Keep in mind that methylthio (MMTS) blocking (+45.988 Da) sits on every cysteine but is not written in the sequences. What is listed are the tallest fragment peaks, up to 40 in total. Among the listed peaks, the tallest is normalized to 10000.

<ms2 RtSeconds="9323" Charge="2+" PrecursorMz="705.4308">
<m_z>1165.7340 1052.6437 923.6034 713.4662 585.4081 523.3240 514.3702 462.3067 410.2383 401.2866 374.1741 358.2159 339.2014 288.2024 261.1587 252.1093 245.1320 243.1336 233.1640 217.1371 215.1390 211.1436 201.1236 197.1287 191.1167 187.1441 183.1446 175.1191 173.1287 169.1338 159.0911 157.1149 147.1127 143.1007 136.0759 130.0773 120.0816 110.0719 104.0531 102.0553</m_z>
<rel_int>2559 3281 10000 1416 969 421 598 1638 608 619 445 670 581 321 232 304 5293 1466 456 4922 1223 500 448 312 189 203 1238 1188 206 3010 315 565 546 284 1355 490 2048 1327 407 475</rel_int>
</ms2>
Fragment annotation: 102.0553 (imm. E), 104.0531 (imm. M), 175.1191 (y_1), 211.1436 (int PL), 215.1390 (int IE-CO), 217.1371 (a_2), 243.1336 (int IE), 245.1320 (b_2), 288.2024 (y_2), 339.2014 (int PLQ), 358.2159 (b_3), 374.1741 (int MIE), 401.2866 (y_3), 410.2383 (int PLQA), 462.3067 (y_8²⁺), 514.3702 (y_4), 523.3240 (int PLQAI), 585.4081 (y_5), 713.4662 (y_6), 923.6034 (y_8), 1052.6437 (y_9), 1165.7340 (y_10)
Best candidate: LMIEPLQAILIR [almost certain, 99%]
Chemical formula: C65H116N16O16S | Theoretical neutral mass: 1408.8476 Da | Precursor mass error: -0.4 ppm | Share of listed intensity explained: 75% | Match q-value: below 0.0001 | Measured neutral mass: 1408.847 Da | Order not shown by the fragments: L1-M2, P5-L6

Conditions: Organism(s): Gallus gallus. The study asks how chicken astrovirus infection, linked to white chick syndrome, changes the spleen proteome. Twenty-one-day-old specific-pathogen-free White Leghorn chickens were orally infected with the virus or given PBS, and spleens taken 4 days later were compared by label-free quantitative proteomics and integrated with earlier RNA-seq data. Experimental condition: strain: specific-pathogen-free White Leghorn; material: spleen; time: 4 days post-infection. enzyme=trypsin. Acquisition was done on Q Exactive.